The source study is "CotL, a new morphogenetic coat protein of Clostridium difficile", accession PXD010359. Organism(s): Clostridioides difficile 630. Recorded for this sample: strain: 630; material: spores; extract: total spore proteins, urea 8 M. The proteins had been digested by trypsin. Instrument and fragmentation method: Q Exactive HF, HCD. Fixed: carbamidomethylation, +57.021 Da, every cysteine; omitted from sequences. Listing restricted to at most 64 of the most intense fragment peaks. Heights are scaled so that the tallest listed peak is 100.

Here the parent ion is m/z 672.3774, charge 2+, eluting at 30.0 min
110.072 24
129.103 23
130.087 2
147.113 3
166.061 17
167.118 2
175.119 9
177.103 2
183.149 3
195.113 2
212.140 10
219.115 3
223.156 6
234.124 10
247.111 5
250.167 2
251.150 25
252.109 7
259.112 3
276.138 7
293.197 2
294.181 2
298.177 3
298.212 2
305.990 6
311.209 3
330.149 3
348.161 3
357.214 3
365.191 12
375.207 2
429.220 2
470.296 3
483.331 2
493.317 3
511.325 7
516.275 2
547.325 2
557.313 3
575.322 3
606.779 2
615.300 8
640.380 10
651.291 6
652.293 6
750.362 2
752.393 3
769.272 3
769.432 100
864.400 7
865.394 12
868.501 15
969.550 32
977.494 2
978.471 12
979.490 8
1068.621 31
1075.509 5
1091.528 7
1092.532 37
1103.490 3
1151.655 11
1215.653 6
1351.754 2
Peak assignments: y1 +R (175.12), y7 (769.43), y8 +V (868.50), y9 +T (969.55), y10 +V (1068.62), y11 +M[+15.9949] (1215.65), b2 +KM[+15.9949] (276.14), b3 +V (375.21), b5 +TV (575.32), y11-CH4SO (1151.66), b2-CH4SO (212.14), b2-NH3 (259.11), b3-CH4SO (311.21), b5-CH4SO (511.33), b5-H2O (557.31), a5 (547.33), precursor-CH4SO 2+ (640.38), int. TVP (298.18), int. M[+15.9949]VT-H2O (330.15), int. M[+15.9949]VT (348.16)
Matches:
- KM[+15.9949]VTVPANAQIR, probability 0.99
Monoisotopic mass: 1342.7391 Da; Error: +0.8 ppm; Share of listed intensity explained: 47%; Bonds covered: 6 of 11; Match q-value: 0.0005; Protein: Indolepyruvate oxidoreductase subunit IorA (iorA, Q181W5); Position in protein: 189-200; Organism: Clostridioides difficile; Precursor neutral mass: 1342.740 Da; Order not shown by the fragments: P6-I11